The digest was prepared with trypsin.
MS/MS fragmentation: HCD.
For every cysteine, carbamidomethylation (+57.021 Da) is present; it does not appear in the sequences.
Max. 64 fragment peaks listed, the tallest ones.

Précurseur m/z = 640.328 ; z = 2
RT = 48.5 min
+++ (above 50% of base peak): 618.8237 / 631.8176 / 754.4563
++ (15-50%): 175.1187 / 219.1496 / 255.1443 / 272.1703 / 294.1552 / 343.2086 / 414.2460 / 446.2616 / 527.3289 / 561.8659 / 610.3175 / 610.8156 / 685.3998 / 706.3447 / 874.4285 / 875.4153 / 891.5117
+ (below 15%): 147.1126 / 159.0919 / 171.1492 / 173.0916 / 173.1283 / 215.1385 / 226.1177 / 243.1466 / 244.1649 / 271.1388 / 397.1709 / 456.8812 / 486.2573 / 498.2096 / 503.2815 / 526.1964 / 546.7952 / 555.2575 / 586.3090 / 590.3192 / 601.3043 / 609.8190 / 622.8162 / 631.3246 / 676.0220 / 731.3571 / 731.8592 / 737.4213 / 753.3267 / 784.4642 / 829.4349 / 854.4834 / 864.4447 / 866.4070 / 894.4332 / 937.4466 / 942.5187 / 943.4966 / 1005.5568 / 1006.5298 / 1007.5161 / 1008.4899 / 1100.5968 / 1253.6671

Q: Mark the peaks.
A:
mz,ion
175.1187,y1
255.1443,y2-NH3
272.1703,y2
343.2086,y3
414.2460,y4
446.2616,y8++
503.2815,y9++
526.1964,b5
527.3289,y5
546.7952,y10++
590.3192,y11++
631.3246,prec-H2O++
631.8176,prec-NH3++
737.4213,y7-NH3
753.3267,b7
754.4563,y7
866.4070,b8
891.5117,y8
937.4466,b9
1005.5568,y9
1008.4899,b10

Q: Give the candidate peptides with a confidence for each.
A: (+43.01)-GSSNHNLLAAPR, 0.99

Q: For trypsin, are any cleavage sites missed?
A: None present.

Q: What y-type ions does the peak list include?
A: y1, y2, y3, y4, y5, y7, y8, y9, y10 and y11.